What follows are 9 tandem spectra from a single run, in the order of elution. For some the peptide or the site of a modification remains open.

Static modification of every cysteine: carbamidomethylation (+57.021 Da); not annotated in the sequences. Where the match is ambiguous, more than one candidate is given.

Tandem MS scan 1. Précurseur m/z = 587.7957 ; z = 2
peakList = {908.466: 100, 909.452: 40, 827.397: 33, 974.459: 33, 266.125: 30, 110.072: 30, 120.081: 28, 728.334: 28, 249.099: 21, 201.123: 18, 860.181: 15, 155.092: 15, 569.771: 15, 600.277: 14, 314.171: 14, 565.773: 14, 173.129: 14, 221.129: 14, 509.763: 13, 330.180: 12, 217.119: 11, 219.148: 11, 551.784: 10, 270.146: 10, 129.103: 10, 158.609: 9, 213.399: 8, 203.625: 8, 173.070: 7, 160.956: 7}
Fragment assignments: 600.277: y5, 728.334: y6 +Q, 827.397: y7 +V, 974.459: y8 +F, 201.123: b2 +VT, 129.103: y1-H2O, 217.119: y2-NH3, 330.180: b3-H2O, 173.129: a2, 110.072: H immonium, 120.081: F immonium
Putative peptide: VTFVQDNHSK
P(correct): 0.90
Precursor mass error: -0.8 ppm
Precursor neutral mass: 1173.577 Da

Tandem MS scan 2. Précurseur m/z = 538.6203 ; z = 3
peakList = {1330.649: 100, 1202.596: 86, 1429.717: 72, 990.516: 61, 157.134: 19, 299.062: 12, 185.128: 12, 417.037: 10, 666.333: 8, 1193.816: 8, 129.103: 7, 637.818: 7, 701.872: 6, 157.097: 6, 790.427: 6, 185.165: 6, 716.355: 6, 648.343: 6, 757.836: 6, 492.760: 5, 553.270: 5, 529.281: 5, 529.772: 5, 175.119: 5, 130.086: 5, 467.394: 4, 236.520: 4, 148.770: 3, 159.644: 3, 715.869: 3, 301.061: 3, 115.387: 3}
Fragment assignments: 175.119: y1 +R, 990.516: y9, 553.270: y10²⁺ +D, 1202.596: y11 +P, 1330.649: y13 +GA, 1429.717: y14 +V, 185.128: b2 +AL, 157.134: a2, 129.103: int VG-CO, 157.097: int VG
Putative peptide: ALVGAPDGSVMVRGER
P(correct): 0.90
Precursor mass error: +2.2 ppm
Precursor neutral mass: 1612.839 Da

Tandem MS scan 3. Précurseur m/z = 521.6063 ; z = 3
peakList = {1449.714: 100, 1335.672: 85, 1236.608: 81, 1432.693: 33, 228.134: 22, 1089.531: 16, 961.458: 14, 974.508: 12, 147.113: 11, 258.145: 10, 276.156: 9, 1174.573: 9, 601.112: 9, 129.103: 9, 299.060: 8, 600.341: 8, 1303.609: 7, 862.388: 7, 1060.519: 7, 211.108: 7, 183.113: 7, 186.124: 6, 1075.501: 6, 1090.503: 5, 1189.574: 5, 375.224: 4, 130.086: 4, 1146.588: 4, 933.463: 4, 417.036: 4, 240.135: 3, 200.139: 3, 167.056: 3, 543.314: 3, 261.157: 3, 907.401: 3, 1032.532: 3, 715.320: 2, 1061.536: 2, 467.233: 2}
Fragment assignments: 147.113: y1 +K, 276.156: y2 +E, 375.224: y3 +V, 543.314: y5 +PA, 600.341: y6 +G, 974.508: y9 +RSM, 1089.531: y10 +D, 1236.608: y11 +F, 1335.672: y12 +V, 1449.714: y13 +N, 228.134: b2 +IN, 129.103: y1-H2O, 130.086: y1-NH3, 258.145: y2-H2O, 1432.693: y13-NH3, 211.108: b2-NH3, 200.139: a2
Putative peptide: INVFDRSMGPAVEK
P(correct): 0.99
Precursor mass error: +3.1 ppm
Precursor neutral mass: 1561.797 Da

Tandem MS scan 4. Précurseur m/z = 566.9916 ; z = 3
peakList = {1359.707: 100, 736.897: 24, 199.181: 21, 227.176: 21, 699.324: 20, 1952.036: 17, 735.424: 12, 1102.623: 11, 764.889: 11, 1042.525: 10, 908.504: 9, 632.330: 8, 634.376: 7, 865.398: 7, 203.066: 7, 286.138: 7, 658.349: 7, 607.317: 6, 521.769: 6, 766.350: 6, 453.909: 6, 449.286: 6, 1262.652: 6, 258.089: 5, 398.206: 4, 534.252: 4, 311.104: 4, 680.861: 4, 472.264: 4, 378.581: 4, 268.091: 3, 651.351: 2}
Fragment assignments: 1102.623: y11, 1262.652: y12 +C, 1359.707: y13 +P, 453.909: y13³⁺, 736.897: y14²⁺ +I, 227.176: b2 +II, 199.181: a2, 258.089: int PC
Putative peptide: IIIPCTADAASIRGIK
P(correct): 0.90
Precursor mass error: +1.8 ppm
Organism: Salmonella typhimurium
Precursor neutral mass: 1697.953 Da

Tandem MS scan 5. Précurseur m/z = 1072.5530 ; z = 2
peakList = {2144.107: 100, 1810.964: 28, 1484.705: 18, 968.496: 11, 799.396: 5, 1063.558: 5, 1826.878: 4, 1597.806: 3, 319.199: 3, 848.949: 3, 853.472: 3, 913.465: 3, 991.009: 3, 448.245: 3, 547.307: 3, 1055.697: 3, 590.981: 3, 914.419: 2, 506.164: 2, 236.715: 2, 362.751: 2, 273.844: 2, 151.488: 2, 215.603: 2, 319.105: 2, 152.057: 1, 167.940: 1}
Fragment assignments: 319.199: y3 +TAK, 448.245: y4 +E, 547.307: y5 +V, 1810.964: y16, 853.472: b7, 968.496: b8 +D, 1484.705: b13, 1597.806: b14 +I, 799.396: b14²⁺, 848.949: b15²⁺ +V, 913.465: b16²⁺ +E, 1063.558: parent-H2O²⁺, 2144.107: parent
Putative peptide: AFDHRLIDQSTAEIVETAK
P(correct): 0.90
Precursor mass error: +0.2 ppm
Precursor neutral mass: 2143.091 Da

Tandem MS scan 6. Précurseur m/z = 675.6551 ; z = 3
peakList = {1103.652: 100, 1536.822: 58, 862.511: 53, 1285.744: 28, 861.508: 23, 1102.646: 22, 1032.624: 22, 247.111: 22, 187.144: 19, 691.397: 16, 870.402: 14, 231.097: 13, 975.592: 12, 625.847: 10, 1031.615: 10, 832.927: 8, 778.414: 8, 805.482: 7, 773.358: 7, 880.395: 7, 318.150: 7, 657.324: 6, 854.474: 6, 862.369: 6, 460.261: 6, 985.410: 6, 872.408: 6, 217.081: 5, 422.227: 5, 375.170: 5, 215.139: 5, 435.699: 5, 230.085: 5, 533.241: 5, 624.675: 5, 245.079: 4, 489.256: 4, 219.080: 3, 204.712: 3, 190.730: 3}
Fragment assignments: 773.358: y6, 870.402: y7 +P, 435.699: y7²⁺, 985.410: y8 +D, 778.414: b6
Putative peptide: AQRFFQVYDPAYYDNK
P(correct): 0.90
Precursor mass error: +0.3 ppm
Precursor neutral mass: 2023.943 Da
Likely also present: VM(ox)AGLGIAVVSTSK (2+, m/z 674.88): 247.111: b2, 318.150: b3, 375.170: b4, 422.227: y4, 691.397: y7, 861.508: y9, 1031.615: y11, 1102.646: y12

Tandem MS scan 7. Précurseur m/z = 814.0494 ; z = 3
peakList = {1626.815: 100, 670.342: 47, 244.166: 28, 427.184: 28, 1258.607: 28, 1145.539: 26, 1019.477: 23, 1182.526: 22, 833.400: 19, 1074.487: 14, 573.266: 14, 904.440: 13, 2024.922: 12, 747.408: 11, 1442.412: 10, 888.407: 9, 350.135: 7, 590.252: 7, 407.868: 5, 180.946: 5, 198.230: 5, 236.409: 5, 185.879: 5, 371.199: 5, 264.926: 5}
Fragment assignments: 244.166: y2 +PK, 670.342: y6, 833.400: y7 +Y, 904.440: y8 +A, 1019.477: y9 +D, 1182.526: y10 +Y, 1074.487: b9, 1145.539: b10 +A, 573.266: b10²⁺, 1258.607: b11 +L, 350.135: int YDA, 427.184: int PDVD
Putative peptide: WTDSREIGEALYDAYPDVDPK
P(correct): 0.90
Precursor mass error: +1.4 ppm
Precursor neutral mass: 2439.126 Da

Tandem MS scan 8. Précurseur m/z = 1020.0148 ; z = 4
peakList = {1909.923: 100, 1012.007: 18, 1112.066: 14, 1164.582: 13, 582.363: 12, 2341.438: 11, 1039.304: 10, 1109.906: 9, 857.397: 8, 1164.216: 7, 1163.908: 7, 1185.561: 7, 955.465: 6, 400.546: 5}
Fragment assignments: 857.397: y17²⁺, 1909.923: y19 +PV, 955.465: y19²⁺, 1012.007: y20²⁺ +L, 1112.066: y22²⁺ +SI
Putative peptide: NMQTLYNTGRLAGTGYLSILPVDQGVEHSAGASFAANPR
P(correct): 0.60
Alternatives: anything else, probability 0.40
Precursor neutral mass: 4076.030 Da

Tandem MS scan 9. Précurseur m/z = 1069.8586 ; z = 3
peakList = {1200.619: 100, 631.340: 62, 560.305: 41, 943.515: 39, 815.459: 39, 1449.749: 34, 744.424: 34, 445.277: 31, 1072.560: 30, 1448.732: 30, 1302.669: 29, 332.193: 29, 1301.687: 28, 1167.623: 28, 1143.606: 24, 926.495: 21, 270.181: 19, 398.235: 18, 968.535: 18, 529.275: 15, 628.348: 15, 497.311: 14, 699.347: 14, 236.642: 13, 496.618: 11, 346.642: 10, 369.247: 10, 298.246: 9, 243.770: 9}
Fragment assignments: 332.193: y3 +NAK, 445.277: y4 +I, 560.305: y5 +D, 631.340: y6 +A, 744.424: y7 +I, 815.459: y8 +A, 943.515: y9 +Q, 1072.560: y10 +E, 1143.606: y11 +A, 1200.619: y12 +G, 1301.687: y13 +T, 1448.732: y14 +F, 270.181: b3 +VAV, 369.247: b4 +V, 497.311: b6 +GA, 628.348: b7 +M, 968.535: b11, 1167.623: b13 +AQ, 926.495: y9-NH3
Putative peptide: VAVVGAMSGPVAQYGDQEFTGAEQAIADINAK
P(correct): 0.99
Precursor mass error: -0.4 ppm
Precursor neutral mass: 3206.554 Da

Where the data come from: Taxonomy: Salmonella enterica subsp. enterica serovar Typhimurium str. 14028S. Recorded for this sample: strain: 14028s (NCTC 12023); genotype: wild type; material: whole cell lysate; treatment: growth temperature 20 °C; medium: LB medium. Digest: trypsin. The data come from Q Exactive.